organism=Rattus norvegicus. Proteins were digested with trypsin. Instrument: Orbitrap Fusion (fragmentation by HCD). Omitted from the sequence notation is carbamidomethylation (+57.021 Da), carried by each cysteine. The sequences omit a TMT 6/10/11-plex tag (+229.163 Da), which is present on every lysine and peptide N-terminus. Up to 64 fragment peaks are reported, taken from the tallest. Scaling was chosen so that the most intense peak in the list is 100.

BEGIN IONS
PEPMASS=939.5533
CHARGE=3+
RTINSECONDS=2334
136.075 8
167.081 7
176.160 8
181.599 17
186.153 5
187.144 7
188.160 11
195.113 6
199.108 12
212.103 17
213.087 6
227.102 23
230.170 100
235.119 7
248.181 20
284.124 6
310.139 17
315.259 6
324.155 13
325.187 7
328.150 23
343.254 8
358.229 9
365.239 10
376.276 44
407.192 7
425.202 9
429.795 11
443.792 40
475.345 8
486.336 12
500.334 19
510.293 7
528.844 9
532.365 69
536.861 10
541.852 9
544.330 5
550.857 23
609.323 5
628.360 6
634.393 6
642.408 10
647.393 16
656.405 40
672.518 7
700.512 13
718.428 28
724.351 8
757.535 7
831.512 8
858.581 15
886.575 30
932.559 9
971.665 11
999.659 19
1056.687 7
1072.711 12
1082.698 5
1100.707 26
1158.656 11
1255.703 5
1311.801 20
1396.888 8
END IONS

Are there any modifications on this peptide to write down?
Nope.

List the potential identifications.
LKGELTPNLHPPETIADGVK
How sure: very strong

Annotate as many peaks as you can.
- 195.113: int PP
- 199.108: int TP
- 212.103: int PN
- 227.102: int PE
- 230.170: whole tag
- 235.119: int HP
- 310.139: int PET-H2O
- 315.259: a1
- 324.155: int PPE
- 325.187: int PNL
- 328.150: int PET
- 343.254: b1
- 376.276: y1
- 425.202: int PPET
- 443.792: b4(2+)
- 475.345: y2
- 500.334: b5(2+)
- 532.365: y3
- 541.852: b6-H2O(2+)
- 544.330: int KGE
- 550.857: b6(2+)
- 609.323: int PPETIA
- 628.360: y10(2+)
- 647.393: y4
- 656.405: b8(2+)
- 672.518: a2
- 700.512: b2
- 718.428: y5
- 757.535: b3
- 831.512: y6
- 858.581: a4
- 886.575: b4
- 932.559: y7
- 971.665: a5
- 999.659: b5
- 1072.711: a6
- 1082.698: b6-H2O
- 1100.707: b6
- 1158.656: y9
- 1255.703: y10
- 1311.801: b8

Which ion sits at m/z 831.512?
m/z 831.512 = y6; the last 6 residues (IADGVK), charge 1+.

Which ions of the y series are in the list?
y1, y2, y3, y4, y5, y6, y7, y9 and y10.

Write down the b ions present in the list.
b1, b2, b3, b4, b5, b6 and b8.